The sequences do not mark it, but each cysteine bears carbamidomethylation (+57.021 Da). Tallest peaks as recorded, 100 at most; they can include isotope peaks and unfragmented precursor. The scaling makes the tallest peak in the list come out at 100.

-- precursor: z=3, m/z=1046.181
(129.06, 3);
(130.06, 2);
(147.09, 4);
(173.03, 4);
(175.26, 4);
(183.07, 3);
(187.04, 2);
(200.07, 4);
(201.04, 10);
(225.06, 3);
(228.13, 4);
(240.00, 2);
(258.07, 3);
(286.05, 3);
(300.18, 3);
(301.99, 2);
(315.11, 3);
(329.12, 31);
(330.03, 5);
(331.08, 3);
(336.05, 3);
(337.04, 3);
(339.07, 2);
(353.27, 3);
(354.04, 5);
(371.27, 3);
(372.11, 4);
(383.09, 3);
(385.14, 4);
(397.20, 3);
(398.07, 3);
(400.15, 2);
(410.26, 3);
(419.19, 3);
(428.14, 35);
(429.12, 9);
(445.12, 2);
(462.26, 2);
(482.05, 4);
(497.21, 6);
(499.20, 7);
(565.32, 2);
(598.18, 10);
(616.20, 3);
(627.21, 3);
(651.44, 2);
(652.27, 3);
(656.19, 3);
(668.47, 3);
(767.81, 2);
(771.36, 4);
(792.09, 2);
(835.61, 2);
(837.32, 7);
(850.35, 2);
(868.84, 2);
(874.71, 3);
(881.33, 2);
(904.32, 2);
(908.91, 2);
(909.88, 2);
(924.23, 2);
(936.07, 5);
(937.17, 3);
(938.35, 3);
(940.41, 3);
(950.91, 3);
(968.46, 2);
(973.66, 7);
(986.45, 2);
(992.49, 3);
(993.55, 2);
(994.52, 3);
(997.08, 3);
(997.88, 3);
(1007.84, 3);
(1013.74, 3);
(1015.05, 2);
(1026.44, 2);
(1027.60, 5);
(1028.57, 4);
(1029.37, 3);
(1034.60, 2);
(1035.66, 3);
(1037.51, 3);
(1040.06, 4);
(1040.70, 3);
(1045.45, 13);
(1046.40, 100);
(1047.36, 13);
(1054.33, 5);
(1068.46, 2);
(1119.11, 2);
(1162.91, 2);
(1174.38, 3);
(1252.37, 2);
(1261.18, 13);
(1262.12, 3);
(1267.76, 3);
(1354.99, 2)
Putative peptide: AEQVSTPTSELNELTGTDHTSTPIQAPPSK
Assignment confidence: 90%
Formula: C132H214N36O52 | Calculated monoisotopic mass: 3135.5208 Da | Explained intensity: 30% | Bond coverage: 10 of 29 | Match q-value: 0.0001 | Species: Drosophila melanogaster | Measured neutral mass: 3135.521 Da
Peak identities: y1 at 147.09; y5 at 499.20; y8 at 837.32; y8 2+ at 419.19; y9 at 938.35; y18 2+ at 940.41; y20 2+ at 1054.33; y24 2+ at 1261.18; b2 at 201.04; b3 at 329.12; b5 2+ at 258.07; b6 at 616.20; y1-H2O at 129.06; b2-H2O at 183.07; b5-H2O at 497.21; b6-H2O at 598.18; a2 at 173.03; a4 at 400.15; y4 or b4 at 428.14

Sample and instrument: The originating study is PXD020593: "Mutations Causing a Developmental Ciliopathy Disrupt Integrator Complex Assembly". Organisms in this study: Drosophila melanogaster and Homo sapiens. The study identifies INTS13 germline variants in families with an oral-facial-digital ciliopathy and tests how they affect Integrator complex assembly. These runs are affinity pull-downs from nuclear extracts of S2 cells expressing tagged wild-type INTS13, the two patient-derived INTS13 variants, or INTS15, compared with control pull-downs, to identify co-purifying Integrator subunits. Sample conditions: strain: S2. Digestion: trypsin. Source instrument: Orbitrap Fusion. Fragments were measured at unit resolution, so match them within 0.5 m/z.